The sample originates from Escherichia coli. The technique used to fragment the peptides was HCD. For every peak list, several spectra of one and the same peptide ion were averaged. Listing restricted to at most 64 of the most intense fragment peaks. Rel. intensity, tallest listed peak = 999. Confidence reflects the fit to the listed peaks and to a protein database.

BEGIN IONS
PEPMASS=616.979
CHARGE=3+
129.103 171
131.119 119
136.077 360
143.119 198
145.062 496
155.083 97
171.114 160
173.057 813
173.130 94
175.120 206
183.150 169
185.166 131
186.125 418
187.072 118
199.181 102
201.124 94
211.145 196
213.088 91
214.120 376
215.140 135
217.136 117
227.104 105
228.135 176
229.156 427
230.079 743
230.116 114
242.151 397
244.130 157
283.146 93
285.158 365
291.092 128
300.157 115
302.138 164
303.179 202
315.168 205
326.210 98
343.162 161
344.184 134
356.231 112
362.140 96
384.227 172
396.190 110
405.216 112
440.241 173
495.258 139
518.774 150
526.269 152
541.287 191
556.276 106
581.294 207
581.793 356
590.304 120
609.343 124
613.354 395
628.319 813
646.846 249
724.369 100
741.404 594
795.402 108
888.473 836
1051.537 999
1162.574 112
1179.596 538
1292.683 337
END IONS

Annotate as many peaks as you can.
175.120 (y1 +R) | 303.179 (y3 +GA) | 440.241 (y4 +H) | 541.287 (y5 +T) | 628.319 (y6 +S) | 741.404 (y7 +I) | 888.473 (y8 +F) | 1051.537 (y9 +Y) | 526.269 (y9++) | 1179.596 (y10 +Q) | 590.304 (y10++) | 1292.683 (y11 +L) | 646.846 (y11++) | 1162.574 (y10-NH3) | 581.294 (y10-H2O++) | 581.793 (y10-NH3++) | 143.119 (int GL-CO) | 171.114 (int GL) | 173.130 (int IS-CO) | 186.125 (int NV-CO) | 201.124 (int IS) | 214.120 (int NV) | 228.135 (int LN) | 242.151 (int LQ) | 285.158 (int GLN) | 384.227 (int GLNV) | 405.216 (int LQY) | 136.077 (imm(Y))

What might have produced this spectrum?
E(+43.99)GLNVLQYFISTHGAR
ID confidence: 0.99

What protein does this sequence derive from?
DNA-directed RNA polymerase subunit beta' (rpoC, P0A8T7), residues 765 to 780.

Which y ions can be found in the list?
y1, y3, y4, y5, y6, y7, y8, y9, y10 and y11.

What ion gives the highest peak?
The identity of the m/z 1051.537 peak is y9: the last 9 residues (YFISTHGAR), charge 1+.